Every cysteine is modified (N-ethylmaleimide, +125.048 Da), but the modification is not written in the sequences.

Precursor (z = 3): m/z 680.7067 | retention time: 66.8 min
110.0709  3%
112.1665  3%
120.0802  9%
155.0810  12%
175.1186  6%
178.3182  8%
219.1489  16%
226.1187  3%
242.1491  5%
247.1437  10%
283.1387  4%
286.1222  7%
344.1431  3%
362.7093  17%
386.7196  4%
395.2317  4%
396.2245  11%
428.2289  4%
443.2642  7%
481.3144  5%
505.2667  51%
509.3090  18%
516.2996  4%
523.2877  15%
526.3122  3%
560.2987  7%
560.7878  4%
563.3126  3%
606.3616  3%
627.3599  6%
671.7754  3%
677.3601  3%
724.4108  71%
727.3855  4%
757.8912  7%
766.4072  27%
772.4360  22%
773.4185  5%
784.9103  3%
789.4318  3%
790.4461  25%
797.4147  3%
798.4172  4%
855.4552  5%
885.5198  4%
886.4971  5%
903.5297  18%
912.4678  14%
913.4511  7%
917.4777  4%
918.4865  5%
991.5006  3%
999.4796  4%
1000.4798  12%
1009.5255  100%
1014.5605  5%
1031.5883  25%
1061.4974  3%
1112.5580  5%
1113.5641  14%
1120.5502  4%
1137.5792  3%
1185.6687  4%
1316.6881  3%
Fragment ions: 175.1186 = y1, 526.3122 = y4, 627.3599 = y5, 724.4108 = y6, 362.7093 = y6++, 855.4552 = y7, 428.2289 = y7++, 912.4678 = y8, 1009.5255 = y9, 505.2667 = y9++, 1137.5792 = y10, 766.4072 = y14++, 396.2245 = b4, 509.3090 = b5, 606.3616 = b6, 790.4461 = b8, 903.5297 = b9, 1031.5883 = b10, 1185.6687 = b12, 1120.5502 = y10-NH3, 560.7878 = y10-NH3++, 757.8912 = y14-NH3++, 772.4360 = b8-H2O, 773.4185 = b8-NH3, 885.5198 = b9-H2O, 886.4971 = b9-NH3, 1014.5605 = b10-NH3, 481.3144 = a5, 155.0810 = PG internal, 226.1187 = QP internal, 242.1491 = LQ internal, 283.1387 = PAN internal, 286.1222 = PGM internal, 395.2317 = LPPS internal, 523.2877 = PPSLQ internal, 110.0709 = immonium H
Proposed peptide: IPANLPPSLQPGMPTLTHR, 95%
PTMs: none | Chemical formula: C91H150N26O25S | Calculated monoisotopic mass: 2039.0986 Da | Precursor error: -0.2 ppm | Bond coverage: 12 of 18 | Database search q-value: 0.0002 | Neutral mass: 2039.098 Da
Probably mixed in: FVLSDAYTSLSR (2+, m/z 679.85): 247.1437 = b2, 563.3126 = y5, 797.4147 = y7, 999.4796 = y9, 1112.5580 = y10

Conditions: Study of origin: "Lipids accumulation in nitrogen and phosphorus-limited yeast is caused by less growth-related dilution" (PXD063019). The study's record names Yarrowia lipolytica and Rhodotorula toruloides. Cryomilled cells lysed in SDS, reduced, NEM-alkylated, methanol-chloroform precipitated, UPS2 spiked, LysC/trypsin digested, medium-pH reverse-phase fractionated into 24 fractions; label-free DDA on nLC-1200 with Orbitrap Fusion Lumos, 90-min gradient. Sample conditions: strain: IFO0880; material: cells; method: label-free data-dependent acquisition, Orbitrap Fusion Lumos. Proteolysis was carried out with trypsin. Fragmentation used: HCD.